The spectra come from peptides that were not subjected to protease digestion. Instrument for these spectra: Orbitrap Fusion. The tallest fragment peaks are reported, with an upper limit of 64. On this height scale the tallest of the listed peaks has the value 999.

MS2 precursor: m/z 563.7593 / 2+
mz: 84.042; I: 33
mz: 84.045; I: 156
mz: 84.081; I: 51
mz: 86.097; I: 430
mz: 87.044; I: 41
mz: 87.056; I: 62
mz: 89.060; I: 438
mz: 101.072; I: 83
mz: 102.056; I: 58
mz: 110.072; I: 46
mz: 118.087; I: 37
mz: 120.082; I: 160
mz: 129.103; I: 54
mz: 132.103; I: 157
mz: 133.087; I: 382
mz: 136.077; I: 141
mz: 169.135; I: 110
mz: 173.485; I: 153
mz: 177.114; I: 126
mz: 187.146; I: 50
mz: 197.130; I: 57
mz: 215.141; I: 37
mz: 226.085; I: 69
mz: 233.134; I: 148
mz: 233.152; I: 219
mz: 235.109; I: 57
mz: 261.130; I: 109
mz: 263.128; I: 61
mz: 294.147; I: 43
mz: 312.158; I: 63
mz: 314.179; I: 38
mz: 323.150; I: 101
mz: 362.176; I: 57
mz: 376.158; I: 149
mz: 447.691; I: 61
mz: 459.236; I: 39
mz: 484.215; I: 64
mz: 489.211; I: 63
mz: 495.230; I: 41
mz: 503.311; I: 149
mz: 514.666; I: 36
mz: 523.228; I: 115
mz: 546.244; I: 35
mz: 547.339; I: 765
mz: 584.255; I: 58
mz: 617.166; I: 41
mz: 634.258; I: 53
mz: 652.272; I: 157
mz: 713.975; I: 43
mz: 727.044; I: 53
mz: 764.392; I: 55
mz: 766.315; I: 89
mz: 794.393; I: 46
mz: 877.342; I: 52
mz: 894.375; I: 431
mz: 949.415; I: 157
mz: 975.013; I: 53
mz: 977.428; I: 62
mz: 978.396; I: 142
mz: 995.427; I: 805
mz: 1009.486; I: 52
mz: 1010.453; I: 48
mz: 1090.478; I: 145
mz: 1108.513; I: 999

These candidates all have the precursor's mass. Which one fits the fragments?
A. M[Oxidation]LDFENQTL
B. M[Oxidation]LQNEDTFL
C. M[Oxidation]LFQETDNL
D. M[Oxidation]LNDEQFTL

Candidate A.

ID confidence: 0.99
Annotated peaks: 84.045: imm. E-18; 86.097: imm. L/I; 87.056: imm. N; 101.072: imm. Q; 102.056: imm. E; 120.082: imm. F; 132.103: y1; 197.130: b2-64; 215.141: y2-18; 233.134: a2; 233.152: y2; 261.130: b2; 312.158: b3-64; 376.158: b3; 495.230: a4; 523.228: b4; 634.258: b5-18; 652.272: b5; 766.315: b6; 877.342: b7-17; 894.375: b7; 978.396: b8-17; 995.427: b8